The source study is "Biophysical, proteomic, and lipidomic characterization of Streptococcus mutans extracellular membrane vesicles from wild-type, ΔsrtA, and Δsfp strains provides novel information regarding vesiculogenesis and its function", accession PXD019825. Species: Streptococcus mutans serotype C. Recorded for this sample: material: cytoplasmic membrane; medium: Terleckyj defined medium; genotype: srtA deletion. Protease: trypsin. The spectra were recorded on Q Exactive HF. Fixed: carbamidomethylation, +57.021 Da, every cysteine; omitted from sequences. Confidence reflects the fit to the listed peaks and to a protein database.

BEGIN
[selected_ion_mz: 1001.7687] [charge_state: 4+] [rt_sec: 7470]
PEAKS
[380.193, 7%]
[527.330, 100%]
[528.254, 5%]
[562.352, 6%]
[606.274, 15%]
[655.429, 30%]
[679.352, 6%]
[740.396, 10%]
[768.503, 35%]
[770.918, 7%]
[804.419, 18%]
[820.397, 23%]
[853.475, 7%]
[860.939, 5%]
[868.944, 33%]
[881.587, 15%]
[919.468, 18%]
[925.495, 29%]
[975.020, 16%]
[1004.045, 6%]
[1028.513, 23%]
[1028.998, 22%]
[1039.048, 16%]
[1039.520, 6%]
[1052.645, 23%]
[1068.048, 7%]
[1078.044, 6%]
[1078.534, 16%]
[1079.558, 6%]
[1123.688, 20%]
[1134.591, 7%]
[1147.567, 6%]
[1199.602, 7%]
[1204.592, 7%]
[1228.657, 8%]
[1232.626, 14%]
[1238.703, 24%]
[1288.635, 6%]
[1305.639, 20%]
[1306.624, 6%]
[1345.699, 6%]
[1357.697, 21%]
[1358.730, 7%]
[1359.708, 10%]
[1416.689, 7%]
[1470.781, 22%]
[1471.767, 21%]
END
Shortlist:
1) QRQDVILFIDEIHEIVGAGSAGDGNMDAGNILKPALAR | 98%
Modified residues: none | Formula: C173H283N51O56S | Calculated monoisotopic mass: 4003.0585 Da | Error: -3.2 ppm | Bond coverage: 19 of 37 | Species: Streptococcus mutans
Explained peaks: int EIH 380.193 | y5 527.330 | b4 528.254 | y11++ 562.352 | y6 655.429 | b11++ 679.352 | b6 740.396 | y7 768.503 | y15++ 770.918 | b13++ 804.419 | b7 853.475 | b14++ 868.944 | y8 881.587 | b15++ 925.495 | b16++ 975.020 | y22++ 1028.513 | b18++ 1039.048 | y10 1052.645 | y23++ 1078.044 | y11 1123.688 | y24++ 1134.591 | b10 1228.657 | b23++ 1232.626 | y12 1238.703 | b11 1357.697 | b12 1470.781